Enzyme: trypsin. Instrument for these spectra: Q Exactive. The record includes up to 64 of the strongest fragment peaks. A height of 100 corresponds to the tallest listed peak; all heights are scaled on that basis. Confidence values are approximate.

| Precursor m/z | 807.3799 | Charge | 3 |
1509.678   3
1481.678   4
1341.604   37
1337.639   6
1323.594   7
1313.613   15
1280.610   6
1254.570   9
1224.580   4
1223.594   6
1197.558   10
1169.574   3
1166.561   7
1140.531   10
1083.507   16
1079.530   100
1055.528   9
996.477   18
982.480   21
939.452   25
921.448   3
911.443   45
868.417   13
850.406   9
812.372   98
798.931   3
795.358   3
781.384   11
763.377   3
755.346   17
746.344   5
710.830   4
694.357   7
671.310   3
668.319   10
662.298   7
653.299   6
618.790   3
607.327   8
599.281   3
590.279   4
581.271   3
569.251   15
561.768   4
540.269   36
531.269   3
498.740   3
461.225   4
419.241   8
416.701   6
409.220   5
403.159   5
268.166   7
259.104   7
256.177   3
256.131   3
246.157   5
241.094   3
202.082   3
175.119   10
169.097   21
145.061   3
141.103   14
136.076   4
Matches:
1. RVYSTSSSAGSGGGSPAVGSVC[Carbamidomethyl]YAR, 99%
Modified residues: carbamidomethylation on C22
Formula: C99H158N32O37S
Error: -0.3 ppm
Residues whose order the peaks leave open: R1-V2, S4-T5
Peak labels: 136.076 (immonium Y); 141.103 (internal-PA-CO); 145.061 (internal-GS); 169.097 (internal-PA); 175.119 (y1); 202.082 (internal-GSG); 246.157 (y2); 256.131 (internal-SPA); 256.177 (b2); 259.104 (internal-GSGG); 268.166 (internal-PAV); 409.220 (y3); 419.241 (b3); 461.225 (b9-H2O^2); 498.740 (b10^2); 531.269 (y10-H2O^2); 540.269 (y10^2); 561.768 (b12-H2O^2); 569.251 (y4); 590.279 (b13-H2O^2); 599.281 (b13^2); 607.327 (b5); 618.790 (b14-H2O^2); 662.298 (b15-H2O^2); 668.319 (y5); 671.310 (b15^2); 694.357 (b6); 710.830 (b16-H2O^2); 746.344 (b17-H2O^2); 755.346 (y6); 763.377 (b7-H2O); 781.384 (b7); 812.372 (y7); 850.406 (b8-H2O); 868.417 (b8); 911.443 (y8); 921.448 (b9-H2O); 939.452 (b9); 982.480 (y9); 996.477 (b10); 1079.530 (y10); 1083.507 (b11); 1140.531 (b12); 1166.561 (y11); 1197.558 (b13); 1223.594 (y12); 1254.570 (b14); 1280.610 (y13); 1313.613 (a15); 1323.594 (b15-H2O); 1337.639 (y14); 1341.604 (b15); 1481.678 (y16); 1509.678 (b17)